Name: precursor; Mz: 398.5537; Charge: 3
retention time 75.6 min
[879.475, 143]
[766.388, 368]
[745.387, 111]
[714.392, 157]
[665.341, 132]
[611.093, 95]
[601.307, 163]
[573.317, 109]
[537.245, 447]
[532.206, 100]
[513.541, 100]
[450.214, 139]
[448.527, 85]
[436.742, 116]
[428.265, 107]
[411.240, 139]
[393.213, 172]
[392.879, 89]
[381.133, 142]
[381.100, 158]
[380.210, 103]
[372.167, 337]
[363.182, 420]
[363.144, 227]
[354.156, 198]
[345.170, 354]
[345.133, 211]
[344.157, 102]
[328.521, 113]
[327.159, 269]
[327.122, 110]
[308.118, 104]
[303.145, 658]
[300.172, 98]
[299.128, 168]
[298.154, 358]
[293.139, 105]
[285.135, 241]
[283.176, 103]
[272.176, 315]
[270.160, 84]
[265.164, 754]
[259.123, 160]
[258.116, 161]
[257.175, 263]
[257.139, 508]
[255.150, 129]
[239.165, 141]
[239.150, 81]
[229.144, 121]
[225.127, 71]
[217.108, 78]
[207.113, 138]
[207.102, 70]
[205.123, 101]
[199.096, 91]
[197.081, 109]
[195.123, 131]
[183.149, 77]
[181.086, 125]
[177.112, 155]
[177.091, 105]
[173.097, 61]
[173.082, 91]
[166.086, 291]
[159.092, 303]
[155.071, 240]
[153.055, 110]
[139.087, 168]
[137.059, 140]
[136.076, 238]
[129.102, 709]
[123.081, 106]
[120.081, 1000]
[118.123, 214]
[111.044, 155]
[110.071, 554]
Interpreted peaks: 166.086 y1 +F, 303.145 y2 +H, 450.214 y3 +F, 537.245 y4 +S, 665.341 y5 +K, 766.388 y6 +T, 879.475 y7 +L, 428.265 b3 +KWL, 265.164 b4(2+) +T, 285.135 y2-18, 298.154 b2-17, 411.240 b3-17, 392.879 precursor-17(3+), 354.156 internal SFH-18, 372.167 internal SFH, 110.071 Imm-H, 120.081 Imm-F, 159.092 Imm-W
Best candidate: KWLTKSFHF
How sure: near certain, 99%
Modified residues: none
Theoretical neutral mass: 1192.6393 Da
Intensity explained: 40%
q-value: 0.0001
Protein match: Solute carrier family 35 member C2 (SLC35C2, Q9NQQ7)
Neutral mass: 1192.639 Da

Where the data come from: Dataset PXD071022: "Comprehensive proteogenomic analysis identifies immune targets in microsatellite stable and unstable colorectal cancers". The origin of the sample is Homo sapiens. Sample preparation did not include digestion with a protease. The mass spectrometer was Orbitrap Ascend.